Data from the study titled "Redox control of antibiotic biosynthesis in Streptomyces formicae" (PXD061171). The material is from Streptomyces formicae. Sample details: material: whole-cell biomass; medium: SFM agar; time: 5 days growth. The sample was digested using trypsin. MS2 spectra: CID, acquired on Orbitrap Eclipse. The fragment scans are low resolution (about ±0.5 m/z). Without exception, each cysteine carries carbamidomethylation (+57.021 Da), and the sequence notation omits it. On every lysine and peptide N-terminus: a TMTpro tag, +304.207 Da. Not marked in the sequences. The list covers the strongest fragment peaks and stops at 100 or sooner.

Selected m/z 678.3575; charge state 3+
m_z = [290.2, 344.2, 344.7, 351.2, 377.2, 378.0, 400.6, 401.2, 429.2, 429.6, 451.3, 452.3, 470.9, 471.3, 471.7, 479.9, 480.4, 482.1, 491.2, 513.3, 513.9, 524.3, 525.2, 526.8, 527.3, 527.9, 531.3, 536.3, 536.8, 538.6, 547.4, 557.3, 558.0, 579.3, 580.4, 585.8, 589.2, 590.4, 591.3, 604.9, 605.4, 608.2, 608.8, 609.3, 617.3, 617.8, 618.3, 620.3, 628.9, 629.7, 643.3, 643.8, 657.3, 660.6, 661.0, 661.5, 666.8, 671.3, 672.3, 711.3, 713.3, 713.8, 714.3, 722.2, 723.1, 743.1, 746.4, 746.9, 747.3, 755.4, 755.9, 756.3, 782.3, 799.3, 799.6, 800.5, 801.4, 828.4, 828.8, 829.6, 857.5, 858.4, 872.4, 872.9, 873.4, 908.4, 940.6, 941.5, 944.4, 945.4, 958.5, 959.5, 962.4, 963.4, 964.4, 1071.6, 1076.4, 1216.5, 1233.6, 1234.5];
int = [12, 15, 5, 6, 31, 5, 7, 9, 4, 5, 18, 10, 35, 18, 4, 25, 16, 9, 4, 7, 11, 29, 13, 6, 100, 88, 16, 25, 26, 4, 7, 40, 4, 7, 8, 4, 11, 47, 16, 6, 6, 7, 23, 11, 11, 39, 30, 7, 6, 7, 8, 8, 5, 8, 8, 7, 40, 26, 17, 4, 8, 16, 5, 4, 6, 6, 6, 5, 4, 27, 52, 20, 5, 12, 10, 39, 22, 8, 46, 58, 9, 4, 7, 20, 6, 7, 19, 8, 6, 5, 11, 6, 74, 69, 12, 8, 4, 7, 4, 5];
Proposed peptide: ADVPIGTLYQFFSDR, very strong, 99%
Molecular formula: C88[13C]7H142N20[15N]2O27; Mass error: -4.1 ppm; Intensity explained: 50%; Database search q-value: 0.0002; Protein's organism: Streptomyces formicae; Neutral mass: 2032.051 Da; Stretches of unproven order: P4-I5, D14-R15
Fragment assignments: 290.2 y2, 377.2 y3, 378.0 y3 13C, 470.9 b7-18^2, 479.9 b7^2, 482.1 y7^2, 491.2 b2, 524.3 y4, 525.2 y4 13C, 527.3 b8-18^2, 536.8 b8^2, 589.2 y9^2, 590.4 b3, 591.3 b3 13C, 617.3 y10^2, 618.3 b9^2, 671.3 y5, 755.9 b11^2, 782.3 y6-17, 799.3 y6, 800.5 b5, 801.4 b5 13C, 828.8 b12^2, 829.6 y14^2, 857.5 b6, 858.4 b6 13C, 872.9 b13^2, 940.6 b7-18, 941.5 b7-18 13C, 958.5 b7, 959.5 b7 13C, 962.4 y7, 1071.6 b8, 1233.6 y10